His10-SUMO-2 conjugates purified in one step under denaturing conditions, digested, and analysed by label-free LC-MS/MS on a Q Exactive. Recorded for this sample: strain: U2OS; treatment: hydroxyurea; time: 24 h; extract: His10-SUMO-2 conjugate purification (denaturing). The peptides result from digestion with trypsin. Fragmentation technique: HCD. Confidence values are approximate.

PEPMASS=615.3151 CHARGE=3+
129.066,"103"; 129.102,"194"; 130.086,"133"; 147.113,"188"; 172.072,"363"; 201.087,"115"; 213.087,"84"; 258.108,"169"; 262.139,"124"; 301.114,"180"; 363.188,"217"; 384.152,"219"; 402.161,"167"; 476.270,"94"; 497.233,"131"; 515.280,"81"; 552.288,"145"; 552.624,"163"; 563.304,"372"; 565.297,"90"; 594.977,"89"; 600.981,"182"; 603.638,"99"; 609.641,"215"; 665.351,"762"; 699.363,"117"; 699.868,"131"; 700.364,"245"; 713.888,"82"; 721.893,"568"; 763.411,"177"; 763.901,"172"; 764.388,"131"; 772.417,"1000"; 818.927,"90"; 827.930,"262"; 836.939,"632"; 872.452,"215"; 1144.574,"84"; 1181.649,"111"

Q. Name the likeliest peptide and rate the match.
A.
1. (carb)-GAETLVTRC(cam)LHSLTDK (0.99)

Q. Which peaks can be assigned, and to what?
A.
ion	m/z
y13++	772.417
y11++	665.351
y14++	836.939
y12++	721.893
y5	563.304
b2	172.072
y14-H2O++	827.930
y6	700.364
b4-H2O	384.152
y3	363.188
precursor-NH3+++	609.641
y15++	872.452
y1-H2O	129.102
y1	147.113
b3	301.114
y13-H2O++	763.411
y13-NH3++	763.901
b4	402.161
y1-NH3	130.086
b5-H2O	497.233
y2	262.139
AE internal	201.087
y4	476.270
y9++	565.297
b10	1144.574
y13+++	515.280